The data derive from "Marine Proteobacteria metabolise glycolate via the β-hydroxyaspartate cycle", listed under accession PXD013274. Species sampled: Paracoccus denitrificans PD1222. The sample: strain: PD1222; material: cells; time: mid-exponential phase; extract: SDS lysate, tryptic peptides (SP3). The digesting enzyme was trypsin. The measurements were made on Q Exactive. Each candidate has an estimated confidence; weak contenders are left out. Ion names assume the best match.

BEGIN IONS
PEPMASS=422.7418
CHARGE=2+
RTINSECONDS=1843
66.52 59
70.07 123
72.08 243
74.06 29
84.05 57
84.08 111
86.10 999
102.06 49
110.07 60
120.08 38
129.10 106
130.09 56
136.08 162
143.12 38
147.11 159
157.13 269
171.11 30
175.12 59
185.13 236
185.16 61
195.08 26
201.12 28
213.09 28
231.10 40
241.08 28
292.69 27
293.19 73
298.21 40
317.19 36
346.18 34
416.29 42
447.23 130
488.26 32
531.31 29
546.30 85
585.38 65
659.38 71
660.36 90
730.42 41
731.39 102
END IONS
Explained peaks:
72.08 → V immonium
84.05 → E-H2O immonium
84.08 → K-NH3 immonium
86.10 → L/I immonium
102.06 → E immonium
129.10 → y1-H2O
130.09 → y1-NH3
143.12 → LG-CO internal
147.11 → y1
157.13 → a2
171.11 → LG internal
185.13 → b2
416.29 → y4
531.31 → y5
660.36 → y6
731.39 → y7
Likeliest peptide: LAEDLGVK
Probability correct: 0.99
Alternatives: none
Chemical formula: C37H65N9O13; Error: -1.3 ppm; Intensity explained: 66%; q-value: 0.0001; Stretches of unproven order: L5-V7
Probable second peptide in the scan: IALVTGGGR [z=2] - y1 175.12, b3 298.21, y4 346.18, y5 447.23, y6 546.30, y7 659.38, y8 730.42